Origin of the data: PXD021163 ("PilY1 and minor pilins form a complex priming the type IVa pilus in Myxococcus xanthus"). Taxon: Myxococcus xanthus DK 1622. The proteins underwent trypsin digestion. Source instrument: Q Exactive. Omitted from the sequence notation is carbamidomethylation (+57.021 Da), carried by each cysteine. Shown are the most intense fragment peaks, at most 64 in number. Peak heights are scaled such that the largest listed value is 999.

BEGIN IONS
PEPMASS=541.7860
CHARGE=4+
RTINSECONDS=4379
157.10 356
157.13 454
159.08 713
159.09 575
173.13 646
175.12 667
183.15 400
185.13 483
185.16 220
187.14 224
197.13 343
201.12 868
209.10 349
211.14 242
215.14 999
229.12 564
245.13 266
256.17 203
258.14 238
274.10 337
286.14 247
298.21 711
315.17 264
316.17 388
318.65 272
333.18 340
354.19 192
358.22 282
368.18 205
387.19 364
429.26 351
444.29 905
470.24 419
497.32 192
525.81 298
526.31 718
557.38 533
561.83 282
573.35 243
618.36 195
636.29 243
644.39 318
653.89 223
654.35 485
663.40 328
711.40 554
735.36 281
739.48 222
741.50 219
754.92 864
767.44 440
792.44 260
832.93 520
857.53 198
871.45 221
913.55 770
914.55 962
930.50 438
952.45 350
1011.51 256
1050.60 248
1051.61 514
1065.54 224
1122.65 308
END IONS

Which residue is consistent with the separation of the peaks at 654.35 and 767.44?
They sit 113.09 apart, and that matches leucine or isoleucine (L/I) (residue mass 113.08).

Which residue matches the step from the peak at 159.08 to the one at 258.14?
Here the gap is 99.06, a match for valine (V) with its residue mass of 99.07.

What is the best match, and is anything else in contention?
TGVELPICHQVYLIAHEGK
Chance of being right: 0.99

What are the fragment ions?
159.08 b2, 832.93 y14^2+, 654.35 y6, 767.44 y7, 930.50 y8, 470.24 y4, 387.19 b4, 333.18 y3, 315.17 y3-H2O, 258.14 b3

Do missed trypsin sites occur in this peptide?
There are none.

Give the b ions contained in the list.
b2, b3 and b4.

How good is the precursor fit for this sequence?
Expected m/z 541.7859; deviation +0.1 ppm.